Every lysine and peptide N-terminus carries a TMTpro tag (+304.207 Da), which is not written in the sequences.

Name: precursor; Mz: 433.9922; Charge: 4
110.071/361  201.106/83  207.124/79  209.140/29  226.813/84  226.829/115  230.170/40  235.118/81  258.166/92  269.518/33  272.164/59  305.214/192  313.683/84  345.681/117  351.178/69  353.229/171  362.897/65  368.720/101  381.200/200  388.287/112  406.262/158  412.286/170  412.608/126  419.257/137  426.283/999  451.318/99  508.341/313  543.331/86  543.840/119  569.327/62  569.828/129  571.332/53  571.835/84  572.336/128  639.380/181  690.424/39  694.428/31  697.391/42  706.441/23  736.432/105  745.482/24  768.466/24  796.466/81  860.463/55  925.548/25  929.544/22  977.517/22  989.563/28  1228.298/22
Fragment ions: {"451.318": "y1", "508.341": "y2", "639.380": "y3", "736.432": "y4", "368.720": "y4 2+", "406.262": "b1", "272.164": "b2 2+", "381.200": "b4 2+", "860.463": "b5", "110.071": "imm H", "305.214": "tag ion"}
Likeliest peptide: THMSVHPMGK
Confidence in the match: 50%
Alternatives: THM[Oxidation]AVHPMGK (40%)

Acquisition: The proteins were cleaved with trypsin. Spectra from Orbitrap Fusion Lumos.